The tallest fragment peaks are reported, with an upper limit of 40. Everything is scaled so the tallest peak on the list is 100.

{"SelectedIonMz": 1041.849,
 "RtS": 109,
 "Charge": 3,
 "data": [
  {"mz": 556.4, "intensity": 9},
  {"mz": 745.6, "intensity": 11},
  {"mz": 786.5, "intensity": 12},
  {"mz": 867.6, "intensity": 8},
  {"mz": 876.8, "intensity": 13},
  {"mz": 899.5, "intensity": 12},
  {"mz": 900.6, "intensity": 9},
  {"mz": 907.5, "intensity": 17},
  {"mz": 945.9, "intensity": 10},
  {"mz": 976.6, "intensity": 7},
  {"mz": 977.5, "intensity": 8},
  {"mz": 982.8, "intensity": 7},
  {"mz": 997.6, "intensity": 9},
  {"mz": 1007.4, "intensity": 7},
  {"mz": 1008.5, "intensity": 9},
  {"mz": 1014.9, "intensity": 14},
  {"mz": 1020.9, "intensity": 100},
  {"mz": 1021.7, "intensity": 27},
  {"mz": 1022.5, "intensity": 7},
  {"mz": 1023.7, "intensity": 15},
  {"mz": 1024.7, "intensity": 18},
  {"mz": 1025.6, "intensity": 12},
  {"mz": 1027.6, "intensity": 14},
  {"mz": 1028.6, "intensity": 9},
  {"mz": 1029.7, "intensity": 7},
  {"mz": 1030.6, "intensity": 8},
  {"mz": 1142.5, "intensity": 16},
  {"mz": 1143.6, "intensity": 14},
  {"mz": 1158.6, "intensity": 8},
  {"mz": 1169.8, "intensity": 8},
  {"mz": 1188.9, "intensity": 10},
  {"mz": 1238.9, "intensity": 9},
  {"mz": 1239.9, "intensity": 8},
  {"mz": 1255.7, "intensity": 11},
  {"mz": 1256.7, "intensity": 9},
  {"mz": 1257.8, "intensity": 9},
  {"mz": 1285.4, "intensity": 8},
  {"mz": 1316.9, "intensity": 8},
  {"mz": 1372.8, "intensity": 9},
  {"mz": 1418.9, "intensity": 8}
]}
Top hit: AAM[Oxidation]DSGVATRPIADFDAYIDKLTEFVYK (99%)
Modifications: oxidation on M3 | Calculated mass: 3122.5271 Da | Bonds covered: 14 of 27 | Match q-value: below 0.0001 | Precursor neutral mass: 3122.525 Da | Order not fixed by the main ion series: A1-M3, G6-V7, A8-R10, P11-D14, F15-D16, T23-E24, F25-K28
Fragment ions: y24^3+ = 907.5; y9 = 1142.5; y8 = 1027.6; y9 M+1 = 1143.6; y14^2+ = 876.8; y7 = 899.5; y6 = 786.5; y12^2+ = 745.6; y10 = 1255.7; y25^3+ = 945.9; y4 = 556.4; y21^2+ = 1238.9; y8 M+1 = 1028.6; b14 = 1372.8; y10 M+1 = 1256.7; y11 = 1418.9; a12 = 1158.6; y23^2+ = 1316.9; y14-H2O^2+ = 867.6; b10 = 976.6

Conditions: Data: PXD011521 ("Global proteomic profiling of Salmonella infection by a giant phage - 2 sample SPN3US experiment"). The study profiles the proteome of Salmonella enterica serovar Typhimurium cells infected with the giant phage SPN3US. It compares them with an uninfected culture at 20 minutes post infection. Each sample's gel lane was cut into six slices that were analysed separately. Proteins were subjected to digestion with trypsin. Which instrument? LTQ Orbitrap Velos. MS2 resolution: low (0.5 m/z tolerance).